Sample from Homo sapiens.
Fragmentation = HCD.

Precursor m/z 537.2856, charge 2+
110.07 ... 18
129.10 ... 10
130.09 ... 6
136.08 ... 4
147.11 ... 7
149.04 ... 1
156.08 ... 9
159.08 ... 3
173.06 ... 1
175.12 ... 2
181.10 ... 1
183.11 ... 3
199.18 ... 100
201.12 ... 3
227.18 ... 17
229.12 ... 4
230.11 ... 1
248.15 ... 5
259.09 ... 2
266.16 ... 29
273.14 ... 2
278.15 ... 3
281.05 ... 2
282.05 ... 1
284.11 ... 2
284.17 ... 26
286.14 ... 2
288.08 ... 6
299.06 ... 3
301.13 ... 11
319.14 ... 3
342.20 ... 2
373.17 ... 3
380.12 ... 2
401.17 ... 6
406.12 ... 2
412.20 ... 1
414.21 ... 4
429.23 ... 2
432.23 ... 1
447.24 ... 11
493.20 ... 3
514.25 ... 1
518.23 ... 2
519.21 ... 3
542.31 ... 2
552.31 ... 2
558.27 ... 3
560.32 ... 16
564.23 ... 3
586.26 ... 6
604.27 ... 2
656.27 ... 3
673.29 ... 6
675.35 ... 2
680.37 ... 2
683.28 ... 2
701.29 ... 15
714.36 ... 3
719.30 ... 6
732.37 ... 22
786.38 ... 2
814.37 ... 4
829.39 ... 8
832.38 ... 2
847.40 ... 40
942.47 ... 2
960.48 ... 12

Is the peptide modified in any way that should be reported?
No modification to report.

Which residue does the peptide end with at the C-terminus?
Lysine, K.

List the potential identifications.
ILDGDLYHK (prob. 0.99)

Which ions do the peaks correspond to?
imm H (110.07), y1-H2O (129.10), y1-NH3 (130.09), imm Y (136.08), y1 (147.11), int(DG) (173.06), a2 (199.18), int(LD-CO) (201.12), b2 (227.18), int(LD) (229.12), y2-H2O (266.16), int(YH-CO) (273.14), y2 (284.17), int(LDG) (286.14), int(DGD) (288.08), int(YH) (301.13), b3 (342.20), int(LDGD) (401.17), int(LYH) (414.21), y3-H2O (429.23), y3 (447.24), b5 (514.25), y4-H2O (542.31), y4 (560.32), y5 (675.35), y6-H2O (714.36), y6 (732.37), y7-H2O (829.39), y7 (847.40), y8-H2O (942.47), y8 (960.48)

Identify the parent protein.
Cytoplasmic dynein 1 light intermediate chain 1 (DYNC1LI1, Q9Y6G9), residues 121 to 129; the same sequence is also encoded elsewhere (other genes: 1).

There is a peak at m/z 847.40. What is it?
The peak at m/z 847.40 belongs to y7, i.e. the last 7 residues (DGDLYHK), charge 1+.

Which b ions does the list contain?
b2, b3 and b5.